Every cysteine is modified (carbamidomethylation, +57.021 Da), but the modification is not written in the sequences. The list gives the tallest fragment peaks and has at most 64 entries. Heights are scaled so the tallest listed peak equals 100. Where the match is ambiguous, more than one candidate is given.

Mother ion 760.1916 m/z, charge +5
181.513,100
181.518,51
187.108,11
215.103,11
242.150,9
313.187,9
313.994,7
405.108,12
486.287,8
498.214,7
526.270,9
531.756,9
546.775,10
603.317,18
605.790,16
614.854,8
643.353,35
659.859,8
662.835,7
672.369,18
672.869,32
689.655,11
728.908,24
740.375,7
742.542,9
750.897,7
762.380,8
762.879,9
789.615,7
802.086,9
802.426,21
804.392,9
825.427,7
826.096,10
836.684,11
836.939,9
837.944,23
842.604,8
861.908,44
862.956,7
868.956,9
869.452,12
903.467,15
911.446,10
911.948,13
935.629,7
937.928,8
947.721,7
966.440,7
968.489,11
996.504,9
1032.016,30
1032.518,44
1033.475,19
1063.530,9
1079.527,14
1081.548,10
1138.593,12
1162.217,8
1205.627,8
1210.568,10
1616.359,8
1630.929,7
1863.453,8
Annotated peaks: {"643.353": "y7", "486.287": "y10^2", "614.854": "y13^2", "672.369": "y14^2", "728.908": "y15^2", "802.426": "y16^2", "837.944": "y17^2", "903.467": "y18^2", "1032.016": "y21^2", "1081.548": "y22^2", "825.427": "y26^3", "966.440": "b9", "1079.527": "b10", "1210.568": "b11", "605.790": "b11^2", "996.504": "b20^2", "531.756": "b10-17^2", "242.150": "internal LAG", "313.187": "internal LAGA", "1032.518": "y21^2 13C"}
Hits:
  IGHLGNMNELMLAGALVGAEMAM(+15.99)IDSGISIKPGSGVAR (high, 90%)
Mods: oxidation on M23 | Elemental formula: C161H274N46O51S4 | Backbone bonds with an ion: 14 of 37 | Observed mass: 3795.922 Da | Residues the ladder does not order: I1-E9, A13-L16, G18-E20, S26-I28, S29-K31, P32-R38

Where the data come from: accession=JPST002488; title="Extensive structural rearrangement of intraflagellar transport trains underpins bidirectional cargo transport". The sample was obtained from Chlamydomonas reinhardtii. Experimental condition: strain: CC-4422 (dhc1b-3, mt+); genotype: dhc1b-3 temperature-sensitive dynein-2 heavy chain mutant; material: cilia; treatment: 34 °C for 10 hours, in situ DSSO cross-linking; medium: Tris-acetate-phosphate (TAP); extract: DSSO cross-linked peptides, size exclusion chromatography fraction; fraction: SEC B2. Digestion protease: trypsin. Run on Orbitrap Eclipse.